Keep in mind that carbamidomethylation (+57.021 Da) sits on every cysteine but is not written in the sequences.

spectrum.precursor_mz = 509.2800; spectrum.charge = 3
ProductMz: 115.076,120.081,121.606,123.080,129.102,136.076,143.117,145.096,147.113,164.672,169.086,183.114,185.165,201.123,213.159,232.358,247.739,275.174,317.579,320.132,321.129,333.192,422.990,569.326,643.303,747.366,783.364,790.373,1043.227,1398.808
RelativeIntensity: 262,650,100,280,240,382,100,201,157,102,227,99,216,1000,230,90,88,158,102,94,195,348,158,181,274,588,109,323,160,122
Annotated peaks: 129.10 is y1-H2O, 147.11 is y1, 185.17 is a2, 213.16 is b2, 333.19 is y2, 569.33 is b5, 747.37 is y6
Best match: LVLENPIGLEDWK - 90%
Chemical formula: C71H112N16O21 | Error: -0.4 ppm | Intensity explained: 27% | Bonds covered: 5 of 12 | Measured neutral mass: 1524.818 Da

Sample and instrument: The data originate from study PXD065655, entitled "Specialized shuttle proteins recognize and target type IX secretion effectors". organism=Flavobacterium johnsoniae. Experimental condition: strain: CJ1827 (streptomycin-resistant derivative of ATCC 17061); material: cell lysate; medium: Casitone Yeast Extract (CYE); extract: anti-GFP co-immunoprecipitation after DSSO cross-linking. Digest: trypsin. Data acquired on Q Exactive Plus. Fragment m/z values are singly charged equivalents where a charge could be assigned, and as recorded otherwise.